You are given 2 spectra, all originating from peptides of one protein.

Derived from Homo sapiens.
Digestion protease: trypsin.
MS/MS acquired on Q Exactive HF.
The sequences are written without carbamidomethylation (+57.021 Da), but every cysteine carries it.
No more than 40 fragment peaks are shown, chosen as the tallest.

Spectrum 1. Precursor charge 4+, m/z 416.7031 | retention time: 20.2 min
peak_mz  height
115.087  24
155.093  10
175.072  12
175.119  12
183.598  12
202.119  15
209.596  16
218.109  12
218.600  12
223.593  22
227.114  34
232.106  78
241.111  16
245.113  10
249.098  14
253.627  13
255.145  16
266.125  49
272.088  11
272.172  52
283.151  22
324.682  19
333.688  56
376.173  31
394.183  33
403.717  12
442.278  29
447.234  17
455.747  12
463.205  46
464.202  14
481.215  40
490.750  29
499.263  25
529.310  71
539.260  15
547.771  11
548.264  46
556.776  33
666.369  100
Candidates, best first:
#1 HQQSADSSR[+0.9840]HSGIPR: probable, 90%
Annotation:
666.37  y(6)
232.11  b(4)-H2O²⁺
529.31  y(5)
333.69  y(6)²⁺
272.17  y(2)
266.13  b(2)
548.26  y(10)-NH3²⁺
463.21  b(4)-H2O
481.22  b(4)
556.78  y(10)²⁺
394.18  b(3)
376.17  b(3)-H2O
442.28  y(4)
490.75  y(9)-NH3²⁺
499.26  y(9)²⁺
324.68  y(6)-H2O²⁺
447.23  y(8)-NH3²⁺
241.11  b(4)²⁺
255.15  y(2)-NH3
249.10  b(2)-NH3
455.75  y(8)²⁺
175.07  internal SS
175.12  y(1)
403.72  y(7)-NH3²⁺
547.77  y(10)-H2O²⁺

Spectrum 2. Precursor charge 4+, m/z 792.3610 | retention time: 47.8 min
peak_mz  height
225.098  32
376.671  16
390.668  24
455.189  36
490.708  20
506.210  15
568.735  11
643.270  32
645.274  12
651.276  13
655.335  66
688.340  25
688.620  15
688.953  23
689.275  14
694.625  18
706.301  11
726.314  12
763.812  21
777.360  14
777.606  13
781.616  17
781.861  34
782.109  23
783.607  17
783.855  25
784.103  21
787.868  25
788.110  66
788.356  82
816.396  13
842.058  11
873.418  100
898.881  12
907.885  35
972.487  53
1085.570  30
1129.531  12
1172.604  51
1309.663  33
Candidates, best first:
#1 HSGSHHHEASSWADSSR[+0.9840]HSLVGQGQSSGPR: probable, 90%
Annotation:
873.42  y(9)
788.36  precursor-NH3⁴⁺ M+1
655.34  y(13)²⁺
788.11  precursor-NH3⁴⁺
972.49  y(10)
1172.60  y(12)
455.19  b(8)²⁺
1309.66  y(13)
225.10  b(2)
643.27  b(6)
1085.57  y(11)
688.34  y(7)
390.67  b(7)²⁺
763.81  b(14)²⁺
490.71  b(9)²⁺
694.63  b(19)³⁺
506.21  b(5)
816.40  y(8)
1129.53  y(22)²⁺
842.06  y(24)³⁺
568.74  b(11)-H2O²⁺
706.30  b(13)²⁺

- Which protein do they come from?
  Filaggrin (FLG, P20930).